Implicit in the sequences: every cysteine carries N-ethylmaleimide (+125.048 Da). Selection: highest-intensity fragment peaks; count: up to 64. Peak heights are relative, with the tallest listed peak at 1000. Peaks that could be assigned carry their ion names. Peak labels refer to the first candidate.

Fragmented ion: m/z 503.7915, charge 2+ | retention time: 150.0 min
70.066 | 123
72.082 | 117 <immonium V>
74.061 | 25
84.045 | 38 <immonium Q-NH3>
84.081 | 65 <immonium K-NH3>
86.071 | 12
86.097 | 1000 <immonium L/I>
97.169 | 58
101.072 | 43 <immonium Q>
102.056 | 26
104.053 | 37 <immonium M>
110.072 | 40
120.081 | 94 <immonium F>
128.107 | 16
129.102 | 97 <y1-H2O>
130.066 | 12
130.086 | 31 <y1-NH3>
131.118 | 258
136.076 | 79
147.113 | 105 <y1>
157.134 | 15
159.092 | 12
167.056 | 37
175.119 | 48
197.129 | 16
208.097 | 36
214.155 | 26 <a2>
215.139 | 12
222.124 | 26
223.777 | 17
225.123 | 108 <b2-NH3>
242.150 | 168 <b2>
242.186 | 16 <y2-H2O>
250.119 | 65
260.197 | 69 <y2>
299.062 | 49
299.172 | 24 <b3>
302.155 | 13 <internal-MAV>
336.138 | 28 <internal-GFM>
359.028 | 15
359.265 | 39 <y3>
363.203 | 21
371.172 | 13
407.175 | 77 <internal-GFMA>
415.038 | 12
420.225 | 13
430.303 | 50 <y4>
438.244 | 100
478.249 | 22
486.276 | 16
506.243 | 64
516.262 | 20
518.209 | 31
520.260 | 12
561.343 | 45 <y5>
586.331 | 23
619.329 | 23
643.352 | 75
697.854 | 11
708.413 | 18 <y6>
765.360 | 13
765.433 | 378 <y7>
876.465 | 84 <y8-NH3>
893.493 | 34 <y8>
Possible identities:
1. LQGFMAVLK (99%)
Modified residues: none; Theoretical neutral mass: 1005.5681 Da; Explained intensity: 66%; Bond coverage: 8 of 8; Taxon: Drosophila melanogaster; Order taken from the database: none

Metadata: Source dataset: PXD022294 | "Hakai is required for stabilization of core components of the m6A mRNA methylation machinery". The material is from Drosophila melanogaster. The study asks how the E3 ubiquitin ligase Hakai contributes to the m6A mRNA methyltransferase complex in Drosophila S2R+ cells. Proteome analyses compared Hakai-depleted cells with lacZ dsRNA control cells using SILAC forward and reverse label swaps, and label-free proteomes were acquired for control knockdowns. Sample conditions: strain: S2R+; material: cells; genotype: control knockdown (lacZ dsRNA). Protease used: trypsin. Acquisition: HCD on Q Exactive Plus.